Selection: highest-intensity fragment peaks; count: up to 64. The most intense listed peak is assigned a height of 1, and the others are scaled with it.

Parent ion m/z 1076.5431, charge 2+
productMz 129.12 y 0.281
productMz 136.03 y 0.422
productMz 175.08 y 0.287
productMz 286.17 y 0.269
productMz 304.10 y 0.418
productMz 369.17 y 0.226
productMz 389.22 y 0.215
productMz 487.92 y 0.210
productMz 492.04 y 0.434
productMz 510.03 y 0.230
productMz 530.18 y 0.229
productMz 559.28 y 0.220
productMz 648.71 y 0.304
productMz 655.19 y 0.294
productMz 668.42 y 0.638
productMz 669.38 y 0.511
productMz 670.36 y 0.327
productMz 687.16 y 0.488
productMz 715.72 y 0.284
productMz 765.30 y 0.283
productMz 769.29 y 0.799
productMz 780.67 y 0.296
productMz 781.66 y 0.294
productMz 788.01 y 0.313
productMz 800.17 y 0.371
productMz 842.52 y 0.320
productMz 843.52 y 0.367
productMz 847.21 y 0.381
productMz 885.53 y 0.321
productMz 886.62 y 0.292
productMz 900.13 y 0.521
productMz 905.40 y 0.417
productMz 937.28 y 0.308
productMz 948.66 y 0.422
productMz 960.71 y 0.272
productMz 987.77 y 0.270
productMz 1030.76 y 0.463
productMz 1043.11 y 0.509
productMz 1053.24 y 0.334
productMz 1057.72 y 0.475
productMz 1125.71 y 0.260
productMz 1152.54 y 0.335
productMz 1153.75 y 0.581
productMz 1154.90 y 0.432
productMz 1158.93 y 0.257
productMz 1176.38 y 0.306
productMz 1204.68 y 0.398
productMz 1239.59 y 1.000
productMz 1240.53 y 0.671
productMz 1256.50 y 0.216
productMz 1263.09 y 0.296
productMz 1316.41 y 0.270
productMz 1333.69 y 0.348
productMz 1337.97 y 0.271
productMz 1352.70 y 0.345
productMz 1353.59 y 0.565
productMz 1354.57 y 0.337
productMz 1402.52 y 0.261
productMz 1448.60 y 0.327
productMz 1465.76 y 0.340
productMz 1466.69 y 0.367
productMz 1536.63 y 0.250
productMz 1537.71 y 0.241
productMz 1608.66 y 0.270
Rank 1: SSELQAALLSGNLVNYCQNK
How sure: secure
Close rivals: none
Elemental formula: C91H150N26O32S | Calculated mass: 2151.0630 Da | Precursor mass error: +4.0 ppm | Bonds covered: 12 of 19 | Measured neutral mass: 2151.072 Da | Order not shown by the fragments: L4-A6, N12-V14, Q18-K20
Peak identities: [(129.12, "y1-18"), (136.03, "immonium Y"), (175.08, "b2"), (286.17, "b3-18"), (304.10, "b3"), (389.22, "y3"), (492.04, "y4"), (655.19, "y5"), (687.16, "b7"), (769.29, "y6"), (800.17, "b8"), (1057.72, "b11"), (1152.54, "y10"), (1239.59, "y11"), (1240.53, "y11 isotope"), (1352.70, "y12"), (1465.76, "y13"), (1466.69, "y13 isotope"), (1536.63, "y14"), (1537.71, "y14 isotope")]

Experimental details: The origin of the sample is Xenopus laevis. Conditions of this sample: material: egg extract; extract: biotinylated H3.3 N-terminal tail peptide pull-down, streptavidin beads. Protein digestion was performed with trypsin. The peptide ions were fragmented by HCD; the mass spectrometer was Orbitrap Fusion. The fragment scans are low resolution (about ±0.5 m/z).